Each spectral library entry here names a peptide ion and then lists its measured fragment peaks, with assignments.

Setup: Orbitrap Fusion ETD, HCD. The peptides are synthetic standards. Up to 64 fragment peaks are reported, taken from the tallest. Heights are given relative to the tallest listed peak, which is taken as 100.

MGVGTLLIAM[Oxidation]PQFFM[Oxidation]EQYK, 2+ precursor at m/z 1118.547
* 178.218 / 14
* 189.069 / 11 b2
* 226.118 / 9
* 227.175 / 12
* 254.150 / 23 internal-GTL-H2O
* 272.159 / 10 internal-GTL
* 297.154 / 14
* 310.178 / 13 y2
* 326.207 / 9
* 356.199 / 9
* 385.243 / 19 internal-GTLL
* 410.239 / 20
* 428.196 / 22 b5-H2O
* 428.252 / 8
* 439.290 / 12
* 446.208 / 11 b5
* 448.257 / 10
* 496.253 / 24
* 513.285 / 12
* 514.268 / 14
* 523.331 / 16
* 531.295 / 16 a6
* 541.271 / 45
* 542.284 / 10
* 559.291 / 20 b6
* 567.278 / 17 y4
* 573.304 / 9
* 609.344 / 12
* 627.358 / 10
* 644.377 / 21 a7
* 650.312 / 15 y5-CH4SO
* 654.361 / 52 b7-H2O
* 667.286 / 9 internal-PQFFM[Oxidation]
* 672.377 / 26 b7
* 714.311 / 21 y5
* 725.416 / 9
* 743.410 / 9
* 767.444 / 16 b8-H2O
* 797.372 / 18 y6-CH4SO
* 838.482 / 11 b9-H2O
* 856.497 / 9 b9
* 861.383 / 20 y6
* 924.392 / 15
* 944.439 / 15 y7-CH4SO
* 1008.441 / 22 y7
* 1009.458 / 10 y7 13C
* 1086.538 / 9 parent-CH4SO++
* 1087.053 / 14 parent-CH4SO++ 13C
* 1087.499 / 12
* 1169.560 / 67 y9-CH4SO
* 1233.560 / 100 y9
* 1252.599 / 12
* 1316.596 / 27 y10-CH4SO
* 1323.626 / 26
* 1380.596 / 17 y10
* 1387.631 / 52 y11-CH4SO
* 1436.709 / 10
* 1437.716 / 11
* 1451.633 / 33 y11
* 1500.704 / 24 y12-CH4SO
* 1564.717 / 14 y12
* 1565.730 / 16 y12 13C
* 1613.789 / 13 y13-CH4SO
* 1614.781 / 14 y13-CH4SO 13C
How sure: high, 99%

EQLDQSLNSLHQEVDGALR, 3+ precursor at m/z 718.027
* 102.055 / 19 a1
* 110.071 / 19 imm. H
* 120.081 / 19
* 129.066 / 34 internal-GA
* 129.102 / 56
* 147.076 / 8
* 147.113 / 23
* 147.412 / 19
* 157.097 / 44
* 175.118 / 18 y1
* 178.209 / 18
* 178.227 / 9
* 187.108 / 8
* 201.123 / 9 internal-SL
* 212.104 / 20
* 215.140 / 8
* 229.119 / 9 internal-LD
* 240.098 / 79 b2-H2O
* 240.133 / 8
* 244.091 / 8 internal-DQ
* 251.150 / 11 internal-LH
* 258.110 / 44 b2
* 258.139 / 8
* 260.196 / 9
* 274.103 / 8
* 284.197 / 17
* 286.141 / 49
* 325.187 / 8
* 353.180 / 29 b3-H2O
* 357.176 / 8 internal-QLD
* 373.170 / 8
* 416.263 / 63 y4
* 468.206 / 10 b4-H2O
* 512.765 / 34 y9++
* 531.290 / 43 y5
* 612.820 / 23 y11++
* 669.840 / 45 y12++
* 694.315 / 10
* 726.382 / 51 y13++
* 759.401 / 29 y7
* 761.387 / 9 y14-NH3++
* 769.899 / 100 y14++
* 807.404 / 11
* 824.914 / 16 y15-H2O++
* 825.417 / 63 y15-NH3++
* 827.460 / 10
* 828.464 / 21
* 833.934 / 32 y15++
* 862.485 / 26
* 873.936 / 9
* 882.933 / 19 y16-NH3++
* 887.454 / 43 y8
* 891.442 / 86 y16++
* 896.923 / 8
* 939.494 / 22
* 947.979 / 52 y17++
* 949.518 / 62
* 1024.513 / 51 y9
* 1025.499 / 9 y9 13C
* 1036.547 / 85
* 1037.532 / 39
* 1064.532 / 9
* 1149.626 / 22
* 1278.667 / 9
How sure: high, 99%

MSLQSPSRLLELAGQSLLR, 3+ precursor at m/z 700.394
* 104.053 / 8 imm. M
* 115.087 / 7
* 120.081 / 7
* 129.101 / 4
* 133.043 / 15
* 136.075 / 6
* 143.081 / 5
* 173.128 / 5 internal-SL-CO
* 175.119 / 6 y1
* 185.164 / 5
* 191.086 / 6 a2
* 201.069 / 7 b2-H2O
* 201.123 / 7 internal-SL
* 211.143 / 5
* 212.102 / 5
* 213.159 / 5
* 215.138 / 5 internal-LE-CO
* 219.079 / 12 b2
* 229.117 / 5
* 232.111 / 8
* 242.150 / 7 internal-LQ
* 243.134 / 5 internal-LE
* 260.107 / 7
* 284.171 / 6
* 303.111 / 15
* 311.170 / 8 internal-SLQ-H2O
* 314.153 / 15 b3-H2O
* 328.186 / 4
* 329.181 / 5 internal-SLQ
* 349.190 / 5
* 368.722 / 7
* 392.181 / 13
* 460.224 / 4 b4
* 486.768 / 4
* 488.315 / 7 y4
* 491.252 / 7
* 500.766 / 5 b9++
* 604.328 / 7
* 616.375 / 5 y5
* 621.829 / 8 b11++
* 673.398 / 46 y6
* 696.399 / 4 internal-PSRLLE
* 736.435 / 30
* 744.437 / 31 y7
* 745.430 / 6 y7 13C
* 764.361 / 5
* 776.961 / 62 y14++
* 783.436 / 6
* 793.359 / 5
* 811.461 / 4
* 820.477 / 100 y15++
* 851.461 / 13
* 857.522 / 17 y8
* 875.506 / 8 y16-H2O++
* 875.996 / 18 y16-NH3++
* 884.507 / 68 y16++
* 941.051 / 29 y17++
* 976.052 / 5 y18-NH3++
* 980.509 / 14
* 984.567 / 36 y18++
* 986.564 / 16 y9
* 1093.588 / 27
* 1192.657 / 7
* 1242.647 / 9 b11
How sure: high, 99%

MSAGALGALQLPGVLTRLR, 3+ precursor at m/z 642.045
* 104.053 / 16 imm. M
* 110.071 / 10
* 120.081 / 29
* 129.102 / 12
* 130.086 / 4
* 136.075 / 13
* 147.112 / 12
* 155.081 / 5 internal-PG
* 157.133 / 5 internal-AL-CO
* 159.091 / 4
* 173.129 / 4
* 175.118 / 13 y1
* 178.210 / 10
* 178.225 / 3
* 183.149 / 5 internal-LP-CO
* 185.128 / 5 internal-AL
* 187.108 / 5
* 191.084 / 5 a2
* 199.179 / 4
* 200.102 / 3 internal-AGA
* 201.123 / 14
* 211.145 / 4 internal-LP
* 215.102 / 4
* 217.134 / 5
* 219.079 / 15 b2
* 227.177 / 4
* 229.117 / 5
* 242.149 / 5 internal-LQ
* 243.115 / 5
* 272.106 / 13 b3-H2O
* 276.065 / 6
* 284.123 / 5
* 287.137 / 12 internal-SAGA
* 341.219 / 4
* 390.176 / 4 a5
* 418.176 / 4 b5
* 525.302 / 5
* 576.866 / 12 y10++
* 577.357 / 3
* 624.340 / 4
* 633.299 / 6
* 633.410 / 11 y11++
* 668.923 / 7 y12++
* 669.421 / 15
* 691.413 / 12
* 697.435 / 100 y13++
* 726.925 / 12
* 740.390 / 4
* 753.974 / 54 y14++
* 754.479 / 56 y14++ 13C
* 789.493 / 14 y15++
* 801.405 / 6
* 818.011 / 42 y16++
* 818.507 / 51 y16++ 13C
* 841.382 / 4
* 853.527 / 44 y17++
* 887.490 / 6
* 888.519 / 4 y18-NH3++
* 894.550 / 5 y8-NH3
* 897.035 / 46 y18++
* 897.546 / 65 y18++ 13C
* 911.588 / 4 y8
* 1114.692 / 4
* 1167.522 / 4
How sure: high, 99%